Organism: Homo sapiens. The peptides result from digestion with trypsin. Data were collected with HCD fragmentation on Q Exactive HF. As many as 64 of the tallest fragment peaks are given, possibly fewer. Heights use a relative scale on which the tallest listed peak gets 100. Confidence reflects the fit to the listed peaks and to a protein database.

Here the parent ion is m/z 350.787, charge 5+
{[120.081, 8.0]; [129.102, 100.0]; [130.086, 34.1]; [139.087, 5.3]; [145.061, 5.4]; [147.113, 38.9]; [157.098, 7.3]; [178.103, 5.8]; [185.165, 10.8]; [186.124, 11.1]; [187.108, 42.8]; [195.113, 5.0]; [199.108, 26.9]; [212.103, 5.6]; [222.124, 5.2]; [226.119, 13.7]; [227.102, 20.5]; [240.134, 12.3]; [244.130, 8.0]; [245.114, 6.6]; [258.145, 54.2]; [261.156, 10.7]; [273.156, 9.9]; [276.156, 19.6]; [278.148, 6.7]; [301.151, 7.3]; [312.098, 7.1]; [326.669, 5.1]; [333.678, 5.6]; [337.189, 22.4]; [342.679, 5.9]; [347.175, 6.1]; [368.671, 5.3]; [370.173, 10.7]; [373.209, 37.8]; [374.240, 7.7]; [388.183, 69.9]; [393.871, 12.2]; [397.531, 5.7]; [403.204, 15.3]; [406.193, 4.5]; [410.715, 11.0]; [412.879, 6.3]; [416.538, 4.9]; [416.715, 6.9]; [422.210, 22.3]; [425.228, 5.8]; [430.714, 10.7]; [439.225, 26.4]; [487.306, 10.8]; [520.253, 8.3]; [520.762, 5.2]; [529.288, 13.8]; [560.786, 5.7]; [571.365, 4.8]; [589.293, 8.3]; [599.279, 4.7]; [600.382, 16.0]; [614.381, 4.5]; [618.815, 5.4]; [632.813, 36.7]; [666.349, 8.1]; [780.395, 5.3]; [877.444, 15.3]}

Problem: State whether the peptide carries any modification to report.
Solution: The answer is no.

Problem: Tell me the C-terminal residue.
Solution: Lysine (K).

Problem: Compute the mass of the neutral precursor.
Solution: 1748.899 Da, where the mass equals 5 times (m/z − 1.00728).

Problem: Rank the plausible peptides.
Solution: SGKDPNHFRPAGLPEK (0.99)

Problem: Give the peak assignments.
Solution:
| m/z | ion |
|---|---|
| 120.08 | Imm-F |
| 129.10 | y1-18 |
| 130.09 | y1-17 |
| 145.06 | b2 |
| 147.11 | y1 |
| 178.10 | y3-18^2 |
| 186.12 | internal GK |
| 187.11 | y3^2 |
| 199.11 | internal PE-28 |
| 212.10 | internal PN |
| 226.12 | internal PAG |
| 227.10 | internal PE |
| 244.13 | internal KD |
| 258.15 | y2-18 |
| 273.16 | b3 |
| 276.16 | y2 |
| 301.15 | internal GKD |
| 347.18 | b9^3 |
| 368.67 | b7^2 |
| 370.17 | b4-18 |
| 373.21 | y3 |
| 388.18 | b4 |
| 403.20 | b11^3 |
| 422.21 | b12^3 |
| 520.25 | b9^2 |
| 599.28 | b6 |
| 632.81 | b12^2 |

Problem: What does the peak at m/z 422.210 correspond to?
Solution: The ion observed at m/z 422.210 is b12^3. It represents the first 12 residues (SGKDPNHFRPAG), charge 3+.

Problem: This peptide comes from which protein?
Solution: Serum amyloid A-1 protein (SAA1, P0DJI8), residues 106 to 121.

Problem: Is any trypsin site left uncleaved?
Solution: The chain stayed uncut after K3, which makes 1.

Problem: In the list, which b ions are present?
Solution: b2, b3, b4, b6, b7, b9, b11 and b12.